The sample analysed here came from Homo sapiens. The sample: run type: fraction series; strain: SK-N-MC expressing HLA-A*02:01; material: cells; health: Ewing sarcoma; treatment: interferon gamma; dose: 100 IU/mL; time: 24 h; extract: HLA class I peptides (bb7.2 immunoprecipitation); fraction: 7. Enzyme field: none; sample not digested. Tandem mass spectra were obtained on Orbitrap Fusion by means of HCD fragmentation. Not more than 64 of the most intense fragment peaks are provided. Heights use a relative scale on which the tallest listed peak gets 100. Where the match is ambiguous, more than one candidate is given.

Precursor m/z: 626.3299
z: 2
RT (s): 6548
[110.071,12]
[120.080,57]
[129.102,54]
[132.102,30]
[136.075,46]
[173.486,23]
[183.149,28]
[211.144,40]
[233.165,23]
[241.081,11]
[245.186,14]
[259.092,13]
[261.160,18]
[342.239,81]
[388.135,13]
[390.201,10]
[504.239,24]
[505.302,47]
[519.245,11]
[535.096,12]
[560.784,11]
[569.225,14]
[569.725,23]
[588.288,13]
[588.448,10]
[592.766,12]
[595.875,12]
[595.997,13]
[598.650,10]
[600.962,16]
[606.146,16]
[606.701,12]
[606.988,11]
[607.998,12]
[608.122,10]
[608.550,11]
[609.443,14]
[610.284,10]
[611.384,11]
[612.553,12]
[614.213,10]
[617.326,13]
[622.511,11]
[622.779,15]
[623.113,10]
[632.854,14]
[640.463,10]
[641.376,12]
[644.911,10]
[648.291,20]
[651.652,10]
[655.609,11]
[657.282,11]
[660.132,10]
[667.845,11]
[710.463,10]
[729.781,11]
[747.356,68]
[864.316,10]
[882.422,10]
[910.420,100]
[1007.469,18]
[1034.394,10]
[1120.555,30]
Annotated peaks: 132.102 -> y1 +L | 245.186 -> y2 +L | 342.239 -> y3 +P | 505.302 -> y4 +Y | 261.160 -> b2 +FL | 390.201 -> b3 +E | 519.245 -> b4 +E | 648.291 -> b5 +E | 747.356 -> b6 +V | 910.420 -> b7 +Y | 1007.469 -> b8 +P | 1120.555 -> b9 +L | 233.165 -> a2 | 882.422 -> a7 | 617.326 -> precursor-H2O++ | 183.149 -> int. PL-CO | 211.144 -> int. PL | 241.081 -> int. EE-H2O | 259.092 -> int. EE | 388.135 -> int. EEE | 120.080 -> imm F | 136.075 -> imm Y
Top candidate: FLEEEVYPLL
Conf.: 0.99
Alternatives: none
Calculated monoisotopic mass: 1250.6435 Da
Matched intensity: 55%
Bonds covered: 8 of 9
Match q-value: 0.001
Organism: Homo sapiens
Neutral mass: 1250.645 Da
Order not fixed by the main ion series: F1-L2